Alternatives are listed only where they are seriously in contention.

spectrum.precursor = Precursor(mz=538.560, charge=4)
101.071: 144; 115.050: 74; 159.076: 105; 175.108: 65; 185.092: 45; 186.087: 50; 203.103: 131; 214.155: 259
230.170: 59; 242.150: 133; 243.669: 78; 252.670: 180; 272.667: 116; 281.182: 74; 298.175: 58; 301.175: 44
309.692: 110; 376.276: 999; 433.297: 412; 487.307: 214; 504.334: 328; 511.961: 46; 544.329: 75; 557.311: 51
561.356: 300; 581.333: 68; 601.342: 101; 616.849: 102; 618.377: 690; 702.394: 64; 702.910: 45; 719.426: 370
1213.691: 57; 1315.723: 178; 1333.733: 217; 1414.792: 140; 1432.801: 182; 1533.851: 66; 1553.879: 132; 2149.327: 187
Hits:
1) TTIC(+71.04)GK(+229.16)GLSATVTGGQK(+229.16) (99%)
Modified residues: propionamide on C4, a TMT 6/10/11-plex tag on K6 and a TMT 6/10/11-plex tag on K17; Elemental formula: C86[13C]8H165N23[15N]2O29S; Monoisotopic mass: 2150.2135 Da; Bond coverage: 9 of 16; Source protein: Myelin proteolipid protein (Plp1, P60202); Location: 106-122; Precursor neutral mass: 2150.211 Da
Marked peaks: y1 (376.276) | y2 (504.334) | y2^2 (252.670) | y3 (561.356) | y3^2 (281.182) | y4 (618.377) | y4^2 (309.692) | y5 (719.426) | b2 (203.103) | b9^2 (581.333) | b10^2 (616.849) | b11 (1333.733) | b12 (1432.801) | b13 (1533.851) | y2-NH3 (487.307) | y3-NH3 (544.329) | y3-NH3^2 (272.667) | y4-NH3^2 (301.175) | y5-NH3 (702.394) | b2-H2O (185.092) | b3-H2O (298.175) | b11-H2O (1315.723) | b12-H2O (1414.792) | a2 (175.108) | GG internal (115.050) | SA internal (159.076) | GQ internal (186.087) | imm(Q) (101.071) | tag ion (230.170)

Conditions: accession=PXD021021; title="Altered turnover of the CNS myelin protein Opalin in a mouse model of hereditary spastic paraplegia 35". The analysed material came from Mus musculus. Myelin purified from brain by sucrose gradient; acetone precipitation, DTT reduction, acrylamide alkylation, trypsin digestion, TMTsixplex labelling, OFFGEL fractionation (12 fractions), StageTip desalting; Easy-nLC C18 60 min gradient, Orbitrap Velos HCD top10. Conditions of this sample: material: brain myelin; mixed conditions: wild type and FA2H knockout at 6, 13 and 17 months. Protease: trypsin. Data acquired on LTQ Orbitrap Velos. Fragments with a clear isotope pattern were recalculated as singly charged ions.